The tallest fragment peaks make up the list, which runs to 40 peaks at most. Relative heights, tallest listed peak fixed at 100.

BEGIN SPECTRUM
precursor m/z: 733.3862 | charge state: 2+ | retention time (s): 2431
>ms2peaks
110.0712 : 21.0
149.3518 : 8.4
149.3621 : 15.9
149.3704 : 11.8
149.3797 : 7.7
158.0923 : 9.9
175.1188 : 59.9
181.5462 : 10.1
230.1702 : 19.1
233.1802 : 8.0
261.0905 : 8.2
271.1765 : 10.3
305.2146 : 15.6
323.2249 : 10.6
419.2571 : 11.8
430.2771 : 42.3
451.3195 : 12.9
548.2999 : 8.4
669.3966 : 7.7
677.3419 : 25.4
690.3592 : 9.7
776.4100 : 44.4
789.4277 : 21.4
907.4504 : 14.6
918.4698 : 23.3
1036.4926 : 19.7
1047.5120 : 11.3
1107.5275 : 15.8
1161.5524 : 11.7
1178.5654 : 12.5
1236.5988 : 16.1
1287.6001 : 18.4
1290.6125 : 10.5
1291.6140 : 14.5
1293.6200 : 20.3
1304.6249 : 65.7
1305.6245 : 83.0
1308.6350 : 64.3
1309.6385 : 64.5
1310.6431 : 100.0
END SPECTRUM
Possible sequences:
  (tmtpro)-NEEVMEAALR: confident
Elemental formula: C55[13C]7H105N15[15N]2O21S
Monoisotopic mass: 1464.7567 Da
Explained intensity: 37%
Cleavages seen: 9 of 9
From protein: Diacylglycerol kinase theta (Dgkq, Q6P5E8)
Position in protein: 321-330
Organism: Mus musculus
What each peak is: 158.0923 y1-NH3, 175.1188 y1, 271.1765 y2-NH3, 305.2146 intact tag, 419.2571 b1, 430.2771 y4, 548.2999 b2, 677.3419 b3, 690.3592 y6, 776.4100 b4, 789.4277 y7, 907.4504 b5, 918.4698 y8, 1036.4926 b6, 1047.5120 y9, 1107.5275 b7, 1178.5654 b8

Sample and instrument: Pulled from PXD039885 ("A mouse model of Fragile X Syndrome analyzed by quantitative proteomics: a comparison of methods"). The origin of the sample is Mus musculus. The study compares seven quantitative proteomics strategies (label-free DDA, BoxCar, DIA, and several TMTpro methods including MS2, SPS-MS3, real-time search and complementary ion quantification) on cerebellum from wild type and Fmr1 knockout mice, a model of Fragile X Syndrome. Four biological replicates per genotype, each pooled from three mice, were prepared. In TMT runs all samples of both genotypes are multiplexed in one run. Recorded for this sample: material: cerebellum; tmt mix: wild type and Fmr1 knockout. Protein digestion was performed with trypsin. Instrument used: Orbitrap Eclipse. Fragmentation used: HCD.